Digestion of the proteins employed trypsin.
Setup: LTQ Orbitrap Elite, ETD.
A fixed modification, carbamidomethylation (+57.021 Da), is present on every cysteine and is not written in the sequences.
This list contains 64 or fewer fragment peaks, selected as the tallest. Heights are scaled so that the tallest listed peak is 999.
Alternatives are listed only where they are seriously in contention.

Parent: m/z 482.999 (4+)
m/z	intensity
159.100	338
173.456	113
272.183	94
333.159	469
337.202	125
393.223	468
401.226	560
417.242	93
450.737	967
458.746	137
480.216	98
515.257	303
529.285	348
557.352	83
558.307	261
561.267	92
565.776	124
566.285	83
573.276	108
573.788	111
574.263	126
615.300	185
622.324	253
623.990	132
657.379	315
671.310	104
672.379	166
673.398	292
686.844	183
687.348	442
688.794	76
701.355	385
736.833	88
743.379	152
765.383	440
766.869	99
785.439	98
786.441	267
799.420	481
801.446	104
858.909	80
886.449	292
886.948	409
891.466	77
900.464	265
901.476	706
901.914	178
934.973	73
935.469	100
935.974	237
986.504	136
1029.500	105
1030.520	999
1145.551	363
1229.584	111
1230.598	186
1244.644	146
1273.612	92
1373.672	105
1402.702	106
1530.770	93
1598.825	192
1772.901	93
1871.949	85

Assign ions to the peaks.
y3 417.242, y5 673.398, z1 159.100, z2 272.183, z3 401.226, z4 529.285, z5 657.379, z6 785.439, z6²⁺ 393.223, z7 900.464, z7²⁺ 450.737, z8 1029.500, z8²⁺ 515.257, z9²⁺ 565.776, z10²⁺ 622.324, z11²⁺ 686.844, z13²⁺ 799.420, z15²⁺ 891.466, c3 333.159, c5 558.307, c6 687.348, c8 901.476, c9 1030.520, c10 1145.551, c10²⁺ 573.276, c11 1273.612, c12²⁺ 701.355, c13²⁺ 765.383, c15²⁺ 886.449, z6+H 786.441, z10+H 1244.644, c15²⁺ 13C 886.948

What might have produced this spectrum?
MSPKPELTEDQKQEIR (prob. 99%)